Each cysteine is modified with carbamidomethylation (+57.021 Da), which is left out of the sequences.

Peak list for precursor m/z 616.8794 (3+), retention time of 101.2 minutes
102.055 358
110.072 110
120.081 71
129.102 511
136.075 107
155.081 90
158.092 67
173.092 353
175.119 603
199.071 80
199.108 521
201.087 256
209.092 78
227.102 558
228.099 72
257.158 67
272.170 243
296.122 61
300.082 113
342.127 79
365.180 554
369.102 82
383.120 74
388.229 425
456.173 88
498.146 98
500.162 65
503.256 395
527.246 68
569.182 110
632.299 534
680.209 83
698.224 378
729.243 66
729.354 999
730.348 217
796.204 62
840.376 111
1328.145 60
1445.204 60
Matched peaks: imm. E at 102.055; y1-NH3 at 158.092; a2 at 173.092; y1 at 175.119; int. EP-CO at 199.108; b2 at 201.087; int. EP-H2O at 209.092; int. EP at 227.102; y2-NH3 at 257.158; int. PED at 342.127; y6++ at 365.180; y3 at 388.229; int. PEDN at 456.173; b5-H3PO4 at 500.162; y4 at 503.256; y5 at 632.299; y6 at 729.354; b7-H3PO4 at 796.204; y7-H2O at 840.376
Ranking:
* AEDS[Phospho]DS[Phospho]EPEPEDNVR - 99%
Mods: phosphorylation on S4 and phosphorylation on S6
Chemical formula: C66H103N19O39P2
Calculated mass: 1847.6136 Da
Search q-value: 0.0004
Protein match: 5'-3' exoribonuclease 2 (XRN2, Q9H0D6)
Protein positions: 496-510
Precursor neutral mass: 1847.616 Da
Order not shown by the fragments: A1-E2, D3-E9, N13-V14

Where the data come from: Sample origin: Homo sapiens. The sample: health: multiple myeloma; strain: MM.1S; extract: phosphopeptide enrichment (Fe3+-IMAC). Digestion enzyme: trypsin. Fragment spectra were generated by HCD and measured on Q Exactive Plus.